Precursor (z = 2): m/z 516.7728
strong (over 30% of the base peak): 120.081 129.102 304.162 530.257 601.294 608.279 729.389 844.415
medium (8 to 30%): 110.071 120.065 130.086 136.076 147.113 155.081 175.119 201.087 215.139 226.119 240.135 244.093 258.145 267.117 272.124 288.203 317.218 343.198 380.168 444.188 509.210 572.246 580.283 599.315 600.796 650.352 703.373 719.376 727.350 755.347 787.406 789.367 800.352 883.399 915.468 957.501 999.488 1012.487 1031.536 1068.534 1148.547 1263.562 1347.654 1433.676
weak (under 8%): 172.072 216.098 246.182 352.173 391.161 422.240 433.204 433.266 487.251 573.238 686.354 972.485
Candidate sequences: {"KEAEQEAVK at M+1": 0.85, "none of these": 0.15}
Modifications: none
Molecular formula: C43H74N12O17
Monoisotopic mass: 1030.5295 Da
Intensity explained: 16%
Observed mass: 1031.531 Da (M+1 peak)
Stretches of unproven order: K1-E2, A3-E6
Ion assignments: [(129.102, "y1-H2O"), (130.086, "y1-NH3"), (147.113, "y1"), (240.135, "b2-H2O"), (246.182, "y2"), (258.145, "b2"), (317.218, "y3"), (1031.536, "p")]

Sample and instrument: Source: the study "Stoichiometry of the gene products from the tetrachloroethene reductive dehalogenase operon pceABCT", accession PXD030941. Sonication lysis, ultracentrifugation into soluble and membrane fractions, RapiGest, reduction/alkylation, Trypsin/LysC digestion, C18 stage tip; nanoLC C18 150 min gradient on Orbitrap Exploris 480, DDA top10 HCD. The peptides result from digestion with trypsin. MS instrument: Orbitrap Exploris 480.